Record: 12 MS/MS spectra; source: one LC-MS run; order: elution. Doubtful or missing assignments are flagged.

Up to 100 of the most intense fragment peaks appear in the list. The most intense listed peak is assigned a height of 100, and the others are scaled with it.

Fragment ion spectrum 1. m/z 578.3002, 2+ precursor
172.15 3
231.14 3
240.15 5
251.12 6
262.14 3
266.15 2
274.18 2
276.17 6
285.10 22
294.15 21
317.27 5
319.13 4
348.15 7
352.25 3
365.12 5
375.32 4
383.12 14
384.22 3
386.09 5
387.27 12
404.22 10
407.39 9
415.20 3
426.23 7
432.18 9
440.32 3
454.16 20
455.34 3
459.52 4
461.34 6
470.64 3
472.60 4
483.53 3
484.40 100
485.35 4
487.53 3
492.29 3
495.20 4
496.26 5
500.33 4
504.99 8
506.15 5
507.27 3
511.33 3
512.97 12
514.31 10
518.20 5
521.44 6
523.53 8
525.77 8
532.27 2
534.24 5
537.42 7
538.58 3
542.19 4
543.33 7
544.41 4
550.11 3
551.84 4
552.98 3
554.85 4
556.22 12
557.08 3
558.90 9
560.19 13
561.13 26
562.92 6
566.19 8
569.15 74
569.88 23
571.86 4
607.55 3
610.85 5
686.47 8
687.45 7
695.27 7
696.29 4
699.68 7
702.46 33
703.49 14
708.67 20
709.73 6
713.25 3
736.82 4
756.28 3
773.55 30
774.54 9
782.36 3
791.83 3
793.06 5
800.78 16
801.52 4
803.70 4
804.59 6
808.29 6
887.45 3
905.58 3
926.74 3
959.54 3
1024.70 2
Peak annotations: 348.15 y4, 461.34 y5 +I, 702.46 y8 +GAI, 773.55 y9 +A, 387.27 y9++, 484.40 y10++ +H(cam), 512.97 y11++ +G, 383.12 b3 +MGH(cam), 454.16 b4 +A, 511.33 b5 +G, 695.27 b7 +AI, 808.29 b8 +I, 365.12 b3-H2O, 426.23 a4, 569.15 prec-H2O++, 384.22 b3 M+1, 455.34 b4 M+1, 696.29 b7 M+1, 703.49 y8 M+1, 774.54 y9 M+1
Proposed peptide: MGH(cam)AGAIISGGK
Posterior probability: 65%
Could also be: (cam)-MGHAGAIISGGK (10%)
The fragments leave the site open.
Observed mass: 1154.586 Da

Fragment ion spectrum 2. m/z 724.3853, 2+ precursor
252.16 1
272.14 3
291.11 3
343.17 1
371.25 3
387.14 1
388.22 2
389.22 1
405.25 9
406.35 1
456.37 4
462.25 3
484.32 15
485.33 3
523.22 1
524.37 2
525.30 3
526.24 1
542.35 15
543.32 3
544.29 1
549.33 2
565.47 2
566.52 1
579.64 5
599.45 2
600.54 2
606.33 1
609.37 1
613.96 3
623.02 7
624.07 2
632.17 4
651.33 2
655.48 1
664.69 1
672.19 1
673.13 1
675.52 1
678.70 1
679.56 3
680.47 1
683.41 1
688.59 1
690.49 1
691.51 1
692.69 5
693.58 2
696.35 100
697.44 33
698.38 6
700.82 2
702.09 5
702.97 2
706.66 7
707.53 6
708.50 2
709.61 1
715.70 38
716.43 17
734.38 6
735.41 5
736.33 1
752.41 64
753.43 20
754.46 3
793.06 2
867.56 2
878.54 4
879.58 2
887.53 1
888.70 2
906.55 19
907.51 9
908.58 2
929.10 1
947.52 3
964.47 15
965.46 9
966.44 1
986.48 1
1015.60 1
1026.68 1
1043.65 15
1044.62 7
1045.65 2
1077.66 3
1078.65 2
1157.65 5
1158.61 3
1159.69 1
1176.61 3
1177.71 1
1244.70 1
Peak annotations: no ion series assigned
Proposed peptide: none found
Observed mass: 1446.756 Da

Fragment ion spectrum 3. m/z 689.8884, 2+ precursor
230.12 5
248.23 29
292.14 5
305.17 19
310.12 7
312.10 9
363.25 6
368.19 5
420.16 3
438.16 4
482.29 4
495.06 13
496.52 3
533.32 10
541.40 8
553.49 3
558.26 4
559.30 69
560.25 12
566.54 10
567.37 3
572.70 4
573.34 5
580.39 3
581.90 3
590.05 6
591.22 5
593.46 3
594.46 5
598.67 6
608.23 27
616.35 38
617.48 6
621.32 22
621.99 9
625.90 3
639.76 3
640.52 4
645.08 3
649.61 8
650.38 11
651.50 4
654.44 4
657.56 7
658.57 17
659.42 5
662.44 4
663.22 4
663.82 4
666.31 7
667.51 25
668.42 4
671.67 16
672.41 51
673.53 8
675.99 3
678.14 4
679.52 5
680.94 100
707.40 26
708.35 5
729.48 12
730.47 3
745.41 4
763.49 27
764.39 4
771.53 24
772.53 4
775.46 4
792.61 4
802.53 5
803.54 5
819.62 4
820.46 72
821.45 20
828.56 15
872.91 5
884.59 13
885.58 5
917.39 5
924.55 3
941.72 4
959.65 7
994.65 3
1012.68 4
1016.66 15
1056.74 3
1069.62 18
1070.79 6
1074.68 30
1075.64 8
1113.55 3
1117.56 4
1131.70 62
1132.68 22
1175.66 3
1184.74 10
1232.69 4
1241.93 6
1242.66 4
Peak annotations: 248.23 y2 +TK, 363.25 y3 +D, 559.30 y5 +PV, 672.41 y6 +L, 771.53 y7 +V, 884.59 y8 +I, 1069.62 y9 +K(cam), 1184.74 y10 +D, 621.32 y11++ +G, 310.12 b3 +HGD, 495.06 b4 +K(cam), 608.23 b5 +I, 707.40 b6 +V, 820.46 b7 +L, 917.39 b8 +P, 1016.66 b9 +V, 1131.70 b10 +D, 566.54 b10++, 1232.69 b11 +T, 230.12 y2-H2O, 541.40 y5-H2O, 654.44 y6-H2O, 292.14 b3-H2O, 802.53 b7-H2O, 803.54 b7-NH3, 1113.55 b10-H2O, 580.39 a5, 680.94 prec-H2O++, 560.25 y5 M+1, 673.53 y6 M+1, 708.35 b6 M+1, 772.53 y7 M+1, 821.45 b7 M+1, 885.58 y8 M+1, 1070.79 y9 M+1, 1132.68 b10 M+1
Proposed peptide: HGDK(cam)IVLPVDTK
Posterior probability: 70%
Observed mass: 1377.762 Da

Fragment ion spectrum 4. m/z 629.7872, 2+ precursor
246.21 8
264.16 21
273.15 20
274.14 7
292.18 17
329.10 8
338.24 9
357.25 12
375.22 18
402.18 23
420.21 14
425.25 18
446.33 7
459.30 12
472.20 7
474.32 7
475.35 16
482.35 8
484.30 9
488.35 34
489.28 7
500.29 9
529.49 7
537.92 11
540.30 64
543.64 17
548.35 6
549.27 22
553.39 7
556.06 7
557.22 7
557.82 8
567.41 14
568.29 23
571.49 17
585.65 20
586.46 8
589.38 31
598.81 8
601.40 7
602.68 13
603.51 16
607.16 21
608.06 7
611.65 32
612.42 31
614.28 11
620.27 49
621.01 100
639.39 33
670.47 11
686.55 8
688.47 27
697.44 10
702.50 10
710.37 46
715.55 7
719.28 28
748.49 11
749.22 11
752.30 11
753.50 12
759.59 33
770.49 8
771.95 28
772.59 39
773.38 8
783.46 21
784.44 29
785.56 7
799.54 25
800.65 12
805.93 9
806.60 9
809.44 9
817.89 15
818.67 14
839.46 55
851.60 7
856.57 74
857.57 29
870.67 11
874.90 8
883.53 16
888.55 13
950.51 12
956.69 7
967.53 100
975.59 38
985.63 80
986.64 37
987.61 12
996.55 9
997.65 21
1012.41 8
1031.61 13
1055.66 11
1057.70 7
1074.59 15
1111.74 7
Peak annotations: 338.24 y2 +YR, 425.25 y3 +S, 540.30 y4 +D, 639.39 y5 +V, 710.37 y6 +A, 839.46 y7 +E, 967.53 y8 +Q, 484.30 y8++, 557.82 y9++ +F, 292.18 b2 +(cam)-SF, 420.21 b3 +Q, 549.27 b4 +E, 620.27 b5 +A, 950.51 y8-NH3, 402.18 b3-H2O, 264.16 a2, 621.01 prec-H2O++
Proposed peptide: (cam)-SFQEAVDSYR
Posterior probability: 60%
Observed mass: 1257.560 Da

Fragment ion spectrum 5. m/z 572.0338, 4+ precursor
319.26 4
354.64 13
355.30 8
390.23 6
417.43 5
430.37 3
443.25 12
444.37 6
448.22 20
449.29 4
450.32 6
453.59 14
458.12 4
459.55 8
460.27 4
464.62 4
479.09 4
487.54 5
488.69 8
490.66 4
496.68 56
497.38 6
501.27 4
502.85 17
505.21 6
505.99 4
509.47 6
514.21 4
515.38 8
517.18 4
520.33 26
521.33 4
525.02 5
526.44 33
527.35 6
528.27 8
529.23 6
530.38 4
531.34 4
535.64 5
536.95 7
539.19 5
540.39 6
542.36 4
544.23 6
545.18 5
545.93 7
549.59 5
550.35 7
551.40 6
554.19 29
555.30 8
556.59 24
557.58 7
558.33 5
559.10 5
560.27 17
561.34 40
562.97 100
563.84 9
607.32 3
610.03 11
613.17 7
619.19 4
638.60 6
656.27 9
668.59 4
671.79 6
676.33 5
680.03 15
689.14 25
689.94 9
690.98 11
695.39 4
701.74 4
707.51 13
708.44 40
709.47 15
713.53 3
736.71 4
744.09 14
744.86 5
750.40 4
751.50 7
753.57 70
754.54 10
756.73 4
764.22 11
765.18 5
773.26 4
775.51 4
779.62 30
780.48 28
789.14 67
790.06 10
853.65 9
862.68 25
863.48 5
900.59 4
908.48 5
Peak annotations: 319.26 y3 +TAK, 448.22 y4 +E, 561.34 y5 +I, 708.44 y6 +F, 779.62 y7 +A, 908.48 y8 +E, 610.03 b11++, 689.14 b13++ +GT, 753.57 b14++ +E, 502.85 b14+++, 789.14 b15++ +A, 526.44 b15+++, 862.68 b16++ +F, 656.27 b18+++ +IE, 680.03 b13-H2O++, 853.65 b16-H2O++, 449.29 y4 M+1, 709.47 y6 M+1
Proposed peptide: GVHC(cam)HIGSQIEGTEAFIETAK at M+1
Posterior probability: 99%
Molecular formula: C98H154N28O33S
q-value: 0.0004
Protein match: Diaminopimelate decarboxylase (lysA, A0A0H3KCP4)
Location: 196-216
Observed mass: 2284.106 Da (M+1 peak)

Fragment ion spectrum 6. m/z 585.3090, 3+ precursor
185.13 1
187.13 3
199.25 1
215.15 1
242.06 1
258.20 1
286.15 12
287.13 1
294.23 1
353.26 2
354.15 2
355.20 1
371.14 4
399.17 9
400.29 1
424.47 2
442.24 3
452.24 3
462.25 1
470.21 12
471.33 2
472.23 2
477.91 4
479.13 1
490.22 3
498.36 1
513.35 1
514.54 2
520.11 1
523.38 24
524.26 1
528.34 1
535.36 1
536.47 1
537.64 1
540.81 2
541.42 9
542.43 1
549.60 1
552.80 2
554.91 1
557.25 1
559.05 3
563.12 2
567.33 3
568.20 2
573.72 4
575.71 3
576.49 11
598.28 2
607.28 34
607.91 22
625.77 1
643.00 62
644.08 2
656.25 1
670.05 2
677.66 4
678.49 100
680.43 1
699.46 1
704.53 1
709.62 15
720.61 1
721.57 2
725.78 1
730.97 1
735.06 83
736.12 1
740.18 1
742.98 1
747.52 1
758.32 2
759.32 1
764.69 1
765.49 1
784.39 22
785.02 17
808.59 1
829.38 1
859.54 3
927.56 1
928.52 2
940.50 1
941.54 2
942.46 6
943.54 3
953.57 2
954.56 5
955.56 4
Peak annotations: 859.54 y7, 559.05 y10++ +GSI, 607.28 y11++ +P, 643.00 y12++ +A, 678.49 y13++ +A, 735.06 y14++ +L, 784.39 y15++ +V, 187.13 b2 +GQ(deam), 286.15 b3 +V, 399.17 b4 +L, 470.21 b5 +A, 541.42 b6 +A, 954.56 y8-H2O, 477.91 y8-H2O++, 598.28 y11-H2O++, 452.24 b5-H2O, 442.24 a5, 523.38 y15+++ or b6-H2O, 400.29 b4 M+1, 471.33 b5 M+1, 542.43 b6 M+1
Proposed peptide: GQ(deam)VLAAPGSITPHTEFK
Posterior probability: 98%
Molecular formula: C79H124N20O25
Precursor error: +0.3 ppm
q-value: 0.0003
Protein match: Elongation factor Tu (tuf, A6QEK0)
Location: 290-306
Observed mass: 1752.905 Da

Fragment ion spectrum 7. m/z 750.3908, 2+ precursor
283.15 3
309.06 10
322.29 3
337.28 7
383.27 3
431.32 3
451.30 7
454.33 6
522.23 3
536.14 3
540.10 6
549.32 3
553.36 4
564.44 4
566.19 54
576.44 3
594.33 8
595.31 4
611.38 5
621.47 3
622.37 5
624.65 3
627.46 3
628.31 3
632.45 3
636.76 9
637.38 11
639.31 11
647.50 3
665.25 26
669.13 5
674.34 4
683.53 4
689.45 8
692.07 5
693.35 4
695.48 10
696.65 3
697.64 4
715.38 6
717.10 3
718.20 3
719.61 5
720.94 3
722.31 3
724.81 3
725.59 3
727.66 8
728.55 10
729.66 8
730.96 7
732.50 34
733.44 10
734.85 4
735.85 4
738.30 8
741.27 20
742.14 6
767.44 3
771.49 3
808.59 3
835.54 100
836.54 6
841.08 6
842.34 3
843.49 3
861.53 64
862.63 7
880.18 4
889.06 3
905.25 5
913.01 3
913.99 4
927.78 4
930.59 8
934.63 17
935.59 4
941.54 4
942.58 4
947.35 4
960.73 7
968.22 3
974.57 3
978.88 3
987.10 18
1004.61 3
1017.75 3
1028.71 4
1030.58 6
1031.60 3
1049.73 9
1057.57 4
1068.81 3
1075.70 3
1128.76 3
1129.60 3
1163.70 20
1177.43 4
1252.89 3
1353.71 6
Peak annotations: 383.27 y3 +HVK, 454.33 y4 +A, 553.36 y5 +V, 835.54 y8 +PNA, 934.63 y9 +V, 1049.73 y10 +D, 1163.70 y11 +N, 337.28 b2 +(+26)-YF, 451.30 b3 +N, 566.19 b4 +D, 665.25 b5 +V, 947.35 b8 +PNA, 1353.71 b12, 549.32 b4-NH3, 309.06 a2, 637.38 a5, 741.27 prec-H2O++, 836.54 y8 M+1, 935.59 y9 M+1
Proposed peptide: (+26)-YFNDVPNAVAHVK
Posterior probability: 75%
Observed mass: 1498.767 Da

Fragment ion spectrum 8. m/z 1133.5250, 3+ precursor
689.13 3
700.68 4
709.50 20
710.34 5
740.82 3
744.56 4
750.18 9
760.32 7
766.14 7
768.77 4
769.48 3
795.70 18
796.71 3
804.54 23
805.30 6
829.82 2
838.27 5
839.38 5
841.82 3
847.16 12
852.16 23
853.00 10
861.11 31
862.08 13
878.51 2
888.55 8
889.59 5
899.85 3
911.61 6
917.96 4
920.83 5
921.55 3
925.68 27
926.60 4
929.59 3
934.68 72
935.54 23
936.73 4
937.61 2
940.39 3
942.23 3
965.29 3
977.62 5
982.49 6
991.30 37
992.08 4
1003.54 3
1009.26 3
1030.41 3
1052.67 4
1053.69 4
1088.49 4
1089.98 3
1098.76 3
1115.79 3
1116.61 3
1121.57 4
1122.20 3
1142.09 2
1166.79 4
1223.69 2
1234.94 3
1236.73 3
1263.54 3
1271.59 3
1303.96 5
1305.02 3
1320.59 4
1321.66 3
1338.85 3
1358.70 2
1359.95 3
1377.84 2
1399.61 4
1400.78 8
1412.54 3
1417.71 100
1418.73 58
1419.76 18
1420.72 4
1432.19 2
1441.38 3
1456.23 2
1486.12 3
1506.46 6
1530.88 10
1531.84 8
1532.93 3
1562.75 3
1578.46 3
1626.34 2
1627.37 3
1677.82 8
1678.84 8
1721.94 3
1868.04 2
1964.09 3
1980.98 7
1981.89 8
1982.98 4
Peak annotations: 888.55 y7, 1003.54 y8 +D, 1320.59 y11 +STE, 1417.71 y12 +P, 709.50 y12++, 1530.88 y13 +I, 1677.82 y14 +F, 1166.79 y19++, 1578.46 y26++, 929.59 b8, 804.54 b13++, 861.11 b14++ +I, 934.68 b15++ +F, 1980.98 b16 +I, 991.30 b16++, 1441.38 b24++, 852.16 b14-H2O++, 925.68 b15-H2O++, 750.18 b19-H2O+++, 889.59 y7 M+1, 1321.66 y11 M+1, 1418.73 y12 M+1, 1531.84 y13 M+1, 1678.84 y14 M+1, 1981.89 b16 M+1
Proposed peptide: EIGEFSEHHFYC(cam)AIFIPSTEDHAYQLEK at M+1
Posterior probability: 99%
Molecular formula: C155H217N37O48S
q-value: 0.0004
Protein match: Signal transduction protein TRAP (traP, Q7A2Q4)
Location: 58-85
Observed mass: 3397.553 Da (M+1 peak)

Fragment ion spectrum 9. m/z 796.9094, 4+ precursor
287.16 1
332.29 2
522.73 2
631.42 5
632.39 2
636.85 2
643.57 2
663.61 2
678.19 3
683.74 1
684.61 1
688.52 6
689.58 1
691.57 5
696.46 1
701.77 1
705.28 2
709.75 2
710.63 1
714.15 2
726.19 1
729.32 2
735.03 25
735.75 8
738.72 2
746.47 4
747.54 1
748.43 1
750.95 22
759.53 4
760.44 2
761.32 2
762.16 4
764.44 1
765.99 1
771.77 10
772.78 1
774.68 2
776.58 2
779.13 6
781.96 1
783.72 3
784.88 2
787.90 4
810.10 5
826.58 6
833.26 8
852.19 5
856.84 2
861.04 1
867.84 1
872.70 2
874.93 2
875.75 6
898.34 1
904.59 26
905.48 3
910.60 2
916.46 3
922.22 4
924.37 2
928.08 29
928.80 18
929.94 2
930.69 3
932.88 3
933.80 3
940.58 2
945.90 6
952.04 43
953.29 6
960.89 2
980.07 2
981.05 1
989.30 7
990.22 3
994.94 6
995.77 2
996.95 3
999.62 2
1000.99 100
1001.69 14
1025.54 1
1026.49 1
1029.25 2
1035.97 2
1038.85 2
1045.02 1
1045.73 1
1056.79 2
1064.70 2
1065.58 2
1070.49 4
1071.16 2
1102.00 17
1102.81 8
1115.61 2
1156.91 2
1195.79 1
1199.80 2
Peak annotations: 631.42 y6, 688.52 y7 +G, 810.10 y15++, 904.59 y25+++, 928.08 y26+++ +A, 1000.99 y28+++ +FA, 771.77 b21+++, 632.39 y6 M+1, 689.58 y7 M+1
Proposed peptide: ALFAASFVTHFSGQTPHIHFDIAGPATTNK at M+1
Posterior probability: 95%
Molecular formula: C147H215N39O41
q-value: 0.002
Protein match: Probable cytosol aminopeptidase (ampA, A0A0H3K700)
Location: 438-467
Observed mass: 3183.608 Da (M+1 peak)

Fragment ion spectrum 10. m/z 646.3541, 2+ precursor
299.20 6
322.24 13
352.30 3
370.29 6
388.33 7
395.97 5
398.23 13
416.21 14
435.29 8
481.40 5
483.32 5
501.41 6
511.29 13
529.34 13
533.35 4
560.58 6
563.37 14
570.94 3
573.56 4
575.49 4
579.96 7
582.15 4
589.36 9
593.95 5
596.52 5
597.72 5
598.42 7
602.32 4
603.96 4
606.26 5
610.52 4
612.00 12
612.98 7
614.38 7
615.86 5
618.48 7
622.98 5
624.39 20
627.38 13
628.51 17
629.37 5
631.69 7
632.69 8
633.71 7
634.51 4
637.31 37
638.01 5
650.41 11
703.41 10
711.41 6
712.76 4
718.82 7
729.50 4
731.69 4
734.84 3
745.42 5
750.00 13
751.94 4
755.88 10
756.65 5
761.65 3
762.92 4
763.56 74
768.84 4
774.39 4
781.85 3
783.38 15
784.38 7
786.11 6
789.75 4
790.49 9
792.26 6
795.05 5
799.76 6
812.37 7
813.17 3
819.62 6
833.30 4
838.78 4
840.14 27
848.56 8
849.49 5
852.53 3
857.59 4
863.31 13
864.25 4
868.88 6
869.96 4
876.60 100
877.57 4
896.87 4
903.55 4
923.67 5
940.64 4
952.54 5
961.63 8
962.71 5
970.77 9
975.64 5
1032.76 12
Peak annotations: 322.24 y2 +FR, 435.29 y3 +L, 563.37 y4 +Q, 650.41 y5 +S, 763.56 y6 +L, 876.60 y7 +I, 975.64 y8 +V, 1032.76 y9 +G, 416.21 b5, 529.34 b6 +I, 729.50 b8 +LS, 857.59 b9 +Q, 299.20 b4-H2O, 398.23 b5-H2O, 511.29 b6-H2O, 624.39 b7-H2O, 711.41 b8-H2O, 952.54 b10-H2O, 388.33 a5, 637.31 prec-H2O++, 877.57 y7 M+1
Proposed peptide: GN(deam)SGVILSQLFR
Posterior probability: 98%
Molecular formula: C57H94N16O18
Precursor error: +0.3 ppm
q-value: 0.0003
Protein match: Uncharacterized protein SAV1226 (SAV1226, Q99UP2)
Location: 81-92
Observed mass: 1290.694 Da

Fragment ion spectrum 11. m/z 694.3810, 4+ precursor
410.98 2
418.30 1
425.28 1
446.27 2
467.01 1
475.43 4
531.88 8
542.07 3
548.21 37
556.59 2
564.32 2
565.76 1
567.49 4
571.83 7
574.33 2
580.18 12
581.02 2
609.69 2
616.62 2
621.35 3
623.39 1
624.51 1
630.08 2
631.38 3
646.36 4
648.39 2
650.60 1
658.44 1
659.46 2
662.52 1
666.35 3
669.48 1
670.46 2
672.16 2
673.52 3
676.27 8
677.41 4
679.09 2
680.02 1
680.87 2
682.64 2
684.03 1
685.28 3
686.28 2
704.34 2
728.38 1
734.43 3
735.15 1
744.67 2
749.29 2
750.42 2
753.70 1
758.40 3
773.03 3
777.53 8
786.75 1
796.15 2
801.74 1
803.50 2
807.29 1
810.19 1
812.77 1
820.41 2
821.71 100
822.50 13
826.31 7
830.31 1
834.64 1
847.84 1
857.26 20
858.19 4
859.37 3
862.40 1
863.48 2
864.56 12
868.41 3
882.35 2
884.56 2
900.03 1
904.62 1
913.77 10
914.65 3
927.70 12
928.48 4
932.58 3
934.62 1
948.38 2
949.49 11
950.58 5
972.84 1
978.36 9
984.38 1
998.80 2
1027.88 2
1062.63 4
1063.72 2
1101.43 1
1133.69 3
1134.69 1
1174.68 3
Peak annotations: 744.67 y13++, 773.03 y14++ +G, 821.71 y15++ +P, 548.21 y15+++, 857.26 y16++ +A, 913.77 y17++ +I, 978.36 y18++ +E, 864.56 y24+++, 820.41 b8, 949.49 b9 +E, 1062.63 b10 +I, 1133.69 b11 +A, 580.18 y5-NH3, 666.35 y6-H2O, 803.50 b8-NH3, 581.02 y5-NH3 M+1, 950.58 b9 M+1, 1063.72 b10 M+1, 1134.69 b11 M+1
Proposed peptide: LANFGAFVEIAPGVQGLVH(cam)ISEIAHK
Posterior probability: 45%
Could also be: LANFGAFVEIAPGVQGLVHISEIAH(cam)K (10%)
The fragments leave the site open.
Observed mass: 2773.495 Da

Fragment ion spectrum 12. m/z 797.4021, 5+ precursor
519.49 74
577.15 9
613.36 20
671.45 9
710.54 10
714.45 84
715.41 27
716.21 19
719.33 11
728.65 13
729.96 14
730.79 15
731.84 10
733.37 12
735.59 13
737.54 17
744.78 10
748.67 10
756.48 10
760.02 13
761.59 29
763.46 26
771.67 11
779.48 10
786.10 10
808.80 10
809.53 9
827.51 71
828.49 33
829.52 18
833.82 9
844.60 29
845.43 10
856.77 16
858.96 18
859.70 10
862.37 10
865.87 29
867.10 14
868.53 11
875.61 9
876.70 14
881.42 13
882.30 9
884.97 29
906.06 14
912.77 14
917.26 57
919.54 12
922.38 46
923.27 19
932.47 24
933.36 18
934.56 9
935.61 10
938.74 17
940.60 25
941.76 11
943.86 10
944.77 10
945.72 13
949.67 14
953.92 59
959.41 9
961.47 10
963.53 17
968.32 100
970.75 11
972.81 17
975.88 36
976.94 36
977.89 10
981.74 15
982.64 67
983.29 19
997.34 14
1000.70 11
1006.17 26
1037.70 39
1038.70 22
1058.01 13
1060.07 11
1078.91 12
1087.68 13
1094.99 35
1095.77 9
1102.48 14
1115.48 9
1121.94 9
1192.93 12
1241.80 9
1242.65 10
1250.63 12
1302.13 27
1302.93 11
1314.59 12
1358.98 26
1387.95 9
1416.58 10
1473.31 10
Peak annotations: 613.36 y5, 714.45 y6 +T, 827.51 y7 +I, 940.60 y8 +L, 1037.70 y9 +P, 519.49 y9++, 1006.17 b17++, 1087.68 b18++ +Y, 982.64 b25+++, 715.41 y6 M+1, 828.49 y7 M+1, 941.76 y8 M+1, 1038.70 y9 M+1
Proposed peptide: LGFENGEVFREPLVEFFYKNDALNDPLITDDHVK at M+2
Posterior probability: 40%
Could also be: LGFENGEVFREPLVEFFYKN(deam)DALNDPLITDDHVK at M+1 (40%); LGFENGEVFREPLVEFFYKNDALN(deam)DPLITDDHVK at M+1 (15%)
The extra dalton could be deamidation or an isotope peak.
Protein match: Phosphoribosylaminoimidazole-succinocarboxamide synthase (purC, A6QFS5)
Location: 102-135
Observed mass: 3981.974 Da (M+2 peak)

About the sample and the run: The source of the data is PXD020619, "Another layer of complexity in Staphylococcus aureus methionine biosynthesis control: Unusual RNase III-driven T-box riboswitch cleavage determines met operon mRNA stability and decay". Biological source: Staphylococcus aureus subsp. aureus str. Newman. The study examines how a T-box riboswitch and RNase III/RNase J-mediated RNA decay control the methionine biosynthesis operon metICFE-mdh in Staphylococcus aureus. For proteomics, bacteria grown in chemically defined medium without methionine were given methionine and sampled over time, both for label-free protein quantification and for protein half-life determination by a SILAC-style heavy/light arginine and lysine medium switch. Experimental condition: strain: Newman; material: cells; medium: chemically defined medium without methionine; treatment: methionine addition after methionine deprivation; dose: 10 mM methionine; time: 240 min after methionine addition; method: Orbitrap Elite, label-free. Digestion was done with trypsin. Which fragmentation method? CID. The fragment scans are low resolution (about ±0.5 m/z).